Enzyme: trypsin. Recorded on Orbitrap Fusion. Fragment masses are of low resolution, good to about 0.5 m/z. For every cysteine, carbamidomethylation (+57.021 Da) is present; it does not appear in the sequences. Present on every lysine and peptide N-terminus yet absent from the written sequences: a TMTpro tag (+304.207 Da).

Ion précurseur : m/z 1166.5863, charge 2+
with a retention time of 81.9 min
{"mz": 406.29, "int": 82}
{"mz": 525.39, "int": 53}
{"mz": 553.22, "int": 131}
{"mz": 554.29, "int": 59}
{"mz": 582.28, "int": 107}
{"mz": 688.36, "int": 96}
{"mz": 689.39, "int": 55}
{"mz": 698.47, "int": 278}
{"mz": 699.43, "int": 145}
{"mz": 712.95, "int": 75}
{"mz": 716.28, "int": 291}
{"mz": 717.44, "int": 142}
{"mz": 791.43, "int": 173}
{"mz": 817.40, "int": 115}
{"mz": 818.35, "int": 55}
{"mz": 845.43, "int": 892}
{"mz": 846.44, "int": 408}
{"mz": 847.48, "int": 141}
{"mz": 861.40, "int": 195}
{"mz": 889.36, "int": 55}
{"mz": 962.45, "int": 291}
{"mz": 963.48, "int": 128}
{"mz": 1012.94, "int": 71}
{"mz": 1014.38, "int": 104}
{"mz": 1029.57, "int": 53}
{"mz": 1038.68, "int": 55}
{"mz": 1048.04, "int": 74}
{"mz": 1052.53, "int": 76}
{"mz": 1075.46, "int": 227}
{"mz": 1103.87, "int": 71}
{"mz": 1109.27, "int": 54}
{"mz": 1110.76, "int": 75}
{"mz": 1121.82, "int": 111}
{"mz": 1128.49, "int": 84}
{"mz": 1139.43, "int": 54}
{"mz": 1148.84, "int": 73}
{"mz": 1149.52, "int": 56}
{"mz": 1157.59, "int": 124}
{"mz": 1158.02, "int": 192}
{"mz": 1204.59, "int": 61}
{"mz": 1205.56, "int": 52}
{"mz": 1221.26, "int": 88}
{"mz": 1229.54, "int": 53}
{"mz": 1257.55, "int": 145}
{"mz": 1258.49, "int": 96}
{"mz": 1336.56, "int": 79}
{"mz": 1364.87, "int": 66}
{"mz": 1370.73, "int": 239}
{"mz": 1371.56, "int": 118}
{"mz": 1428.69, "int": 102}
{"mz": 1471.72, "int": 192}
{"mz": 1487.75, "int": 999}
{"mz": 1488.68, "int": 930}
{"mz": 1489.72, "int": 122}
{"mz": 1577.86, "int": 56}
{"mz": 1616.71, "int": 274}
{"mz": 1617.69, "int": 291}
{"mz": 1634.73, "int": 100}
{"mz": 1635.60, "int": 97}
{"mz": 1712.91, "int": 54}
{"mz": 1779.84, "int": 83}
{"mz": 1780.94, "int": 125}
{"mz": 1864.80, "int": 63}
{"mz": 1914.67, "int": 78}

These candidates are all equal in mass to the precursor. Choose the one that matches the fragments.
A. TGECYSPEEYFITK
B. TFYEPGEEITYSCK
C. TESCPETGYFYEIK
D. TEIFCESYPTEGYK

B (TFYEPGEEITYSCK).

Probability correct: 99%
Assignments: 1487.75 (y10+) | 1488.68 (y10+ 13C) | 845.43 (b4+) | 846.44 (b4+ 13C) | 716.28 (b3+) | 962.45 (y5+) | 1617.69 (y11+ 13C) | 698.47 (y3+ or b3-H2O+) | 1616.71 (y11+) | 1370.73 (b9+) | 1075.46 (y6+) | 861.40 (y4+) | 1471.72 (b10+) | 1257.55 (b8+) | 717.44 (b3+ 13C) | 553.22 (b2+) | 963.48 (y5+ 13C) | 1157.59 (p-H2O++) | 1371.56 (b9+ 13C) | 817.40 (a4+) | 1634.73 (b11+) | 1635.60 (b11+ 13C) | 1258.49 (b8+ 13C) | 688.36 (a3+) | 1128.49 (b7+) | 1779.84 (y12+) | 406.29 (b1+) | 1864.80 (b13-NH3+) | 1204.59 (y7+) | 554.29 (b2+ 13C) | 1229.54 (a8+) | 525.39 (a2+) | 1205.56 (y7+ 13C)